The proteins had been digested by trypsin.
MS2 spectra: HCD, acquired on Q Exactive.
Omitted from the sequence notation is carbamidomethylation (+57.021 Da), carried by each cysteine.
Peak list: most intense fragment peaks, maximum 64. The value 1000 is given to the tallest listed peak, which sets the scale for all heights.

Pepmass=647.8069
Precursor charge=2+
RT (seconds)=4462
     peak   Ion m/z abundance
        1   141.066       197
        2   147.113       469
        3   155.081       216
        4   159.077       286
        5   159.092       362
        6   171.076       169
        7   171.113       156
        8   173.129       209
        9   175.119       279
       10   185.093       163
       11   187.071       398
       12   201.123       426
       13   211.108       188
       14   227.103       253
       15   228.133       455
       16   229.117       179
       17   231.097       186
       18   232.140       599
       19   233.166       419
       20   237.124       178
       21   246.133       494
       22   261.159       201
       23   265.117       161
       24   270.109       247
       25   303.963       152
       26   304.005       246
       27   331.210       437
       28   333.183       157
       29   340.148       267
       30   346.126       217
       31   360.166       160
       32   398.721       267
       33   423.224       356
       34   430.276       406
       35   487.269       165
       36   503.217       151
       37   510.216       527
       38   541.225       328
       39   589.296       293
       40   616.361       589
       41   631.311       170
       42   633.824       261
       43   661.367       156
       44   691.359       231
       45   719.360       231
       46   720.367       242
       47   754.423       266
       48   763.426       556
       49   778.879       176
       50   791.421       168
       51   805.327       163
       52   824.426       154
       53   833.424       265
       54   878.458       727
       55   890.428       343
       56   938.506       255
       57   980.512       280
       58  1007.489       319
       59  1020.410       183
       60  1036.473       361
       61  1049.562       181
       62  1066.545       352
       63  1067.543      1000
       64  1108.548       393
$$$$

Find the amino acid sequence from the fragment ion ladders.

The precursor appears at m/z 647.8069 with charge 2+; its neutral mass is 1293.599 Da.

y series, reading in from the C-terminus, initial value water plus a proton (19.018):
y1 175.119: +156.101 = R
y2 232.140: +57.021 = G
y3 331.210: +99.070 = V
y4 430.276: +99.066 = V
y5 616.361: +186.085 = W
y6 763.426: +147.065 = F
y7 878.458: +115.032 = D
y8 1007.489: +129.031 = E
y9 1108.548: +101.059 = T
From the final y ion to the full peptide (MH+): 186.06 = possibly A + D, or E + G

Result: {186.06}TEDFWVVGR, incomplete where a mass is shown.

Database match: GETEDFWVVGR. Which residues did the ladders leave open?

- GE: calculated 186.064, observed 186.06
Its calculated mass is 1293.599 Da, and the precursor gives 1293.599.

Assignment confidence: 0.99
Fragment annotation: 878.458 y(7); 232.140 y(2); 616.361 y(5); 763.426 y(6); 331.210 y(3); 430.276 y(4); 187.071 b(2); 1108.548 y(9); 159.092 Imm-W; 1007.489 y(8); 159.077 a(2); 175.119 y(1); 270.109 b(3)-H2O; 346.126 internal TED